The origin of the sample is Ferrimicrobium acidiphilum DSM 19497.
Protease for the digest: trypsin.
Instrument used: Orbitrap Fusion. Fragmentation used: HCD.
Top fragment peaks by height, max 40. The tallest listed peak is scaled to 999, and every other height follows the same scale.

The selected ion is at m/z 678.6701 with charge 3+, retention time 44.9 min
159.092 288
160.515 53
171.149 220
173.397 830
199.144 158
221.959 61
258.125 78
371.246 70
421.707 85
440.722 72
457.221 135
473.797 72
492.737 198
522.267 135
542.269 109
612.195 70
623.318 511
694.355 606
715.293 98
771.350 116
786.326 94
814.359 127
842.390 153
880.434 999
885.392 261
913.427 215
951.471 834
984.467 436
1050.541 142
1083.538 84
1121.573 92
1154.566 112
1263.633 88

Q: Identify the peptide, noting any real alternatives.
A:
1) VVADGEAEAAAVAWATEFAR (secure)

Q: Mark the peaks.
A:
m/z 522.267: y4+
m/z 623.318: y5+
m/z 694.355: y6+
m/z 880.434: y7+
m/z 440.722: y7++
m/z 951.471: y8+
m/z 1050.541: y9+
m/z 1121.573: y10+
m/z 1263.633: y12+
m/z 199.144: b2+
m/z 771.350: b8+
m/z 842.390: b9+
m/z 913.427: b10+
m/z 984.467: b11+
m/z 1083.538: b12+
m/z 1154.566: b13+
m/z 171.149: a2+
m/z 258.125: AW internal
m/z 159.092: immonium W

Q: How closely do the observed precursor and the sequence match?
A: Error +1.5 ppm vs. calculated m/z 678.6691.

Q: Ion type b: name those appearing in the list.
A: b2, b8, b9, b10, b11, b12 and b13.

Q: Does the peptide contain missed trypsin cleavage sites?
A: None present.

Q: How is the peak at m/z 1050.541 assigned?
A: That peak, m/z 1050.541, is y9+: the last 9 residues (VAWATEFAR), charge 1+.